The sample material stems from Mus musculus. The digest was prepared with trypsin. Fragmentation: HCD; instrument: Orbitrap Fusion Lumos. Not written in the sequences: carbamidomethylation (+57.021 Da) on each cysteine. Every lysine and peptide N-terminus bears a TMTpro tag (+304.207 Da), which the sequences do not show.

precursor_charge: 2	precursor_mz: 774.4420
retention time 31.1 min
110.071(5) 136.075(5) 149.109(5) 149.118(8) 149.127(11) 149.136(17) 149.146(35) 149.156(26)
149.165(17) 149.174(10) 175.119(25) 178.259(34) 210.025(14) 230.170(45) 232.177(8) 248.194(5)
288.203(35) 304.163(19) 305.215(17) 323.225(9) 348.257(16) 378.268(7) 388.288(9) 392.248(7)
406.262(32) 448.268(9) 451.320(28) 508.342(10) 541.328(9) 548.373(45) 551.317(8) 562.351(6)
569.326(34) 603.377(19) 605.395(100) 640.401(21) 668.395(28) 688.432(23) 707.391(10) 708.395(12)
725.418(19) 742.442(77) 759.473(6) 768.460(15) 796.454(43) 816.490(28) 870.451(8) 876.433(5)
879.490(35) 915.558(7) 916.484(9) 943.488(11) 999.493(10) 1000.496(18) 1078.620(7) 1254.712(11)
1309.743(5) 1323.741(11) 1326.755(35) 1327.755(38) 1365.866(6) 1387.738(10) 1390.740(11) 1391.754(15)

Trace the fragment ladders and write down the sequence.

Charge 2+ and m/z 774.4420 put the neutral mass of the precursor at 1546.869 Da.

y series read C-terminus first; origin at water plus a proton (19.018):
y1 451.320: +432.302 = K(+304.21)
y2 508.342: +57.022 = G
y3 605.395: +97.053 = P
The whole peptide (MH+) lies 942.48 above the last y ion, matching an unresolved gap

b ions read from the N-terminal end; the starting point is a proton (1.007):
b1 406.262: +405.255 = T with the terminal +304.21
b2 569.326: +163.064 = Y
b3 668.395: +99.069 = V
b4 725.418: +57.023 = G
b5 796.454: +71.036 = A
b6 943.488: +147.034 = M(+15.99)
Remainder from the last b ion to MH+ minus water: 586.38 = an unresolved gap

The matched sequence, TYVGAM[Oxidation]PGK, has a theoretical mass of 1546.867 Da.

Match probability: 99%
Peak assignments: 451.320 y1; 508.342 y2; 605.395 y3; 406.262 b1; 569.326 b2; 668.395 b3; 725.418 b4; 796.454 b5; 943.488 b6; 688.432 y4-CH4SO; 759.473 y5-CH4SO; 816.490 y6-CH4SO; 915.558 y7-CH4SO; 1078.620 y8-CH4SO; 551.317 b2-H2O; 879.490 b6-CH4SO; 378.268 a1; 541.328 a2; 640.401 a3; 768.460 a5; 742.442 precursor-CH4SO 2+; 136.075 immonium Y; 305.215 cleaved tag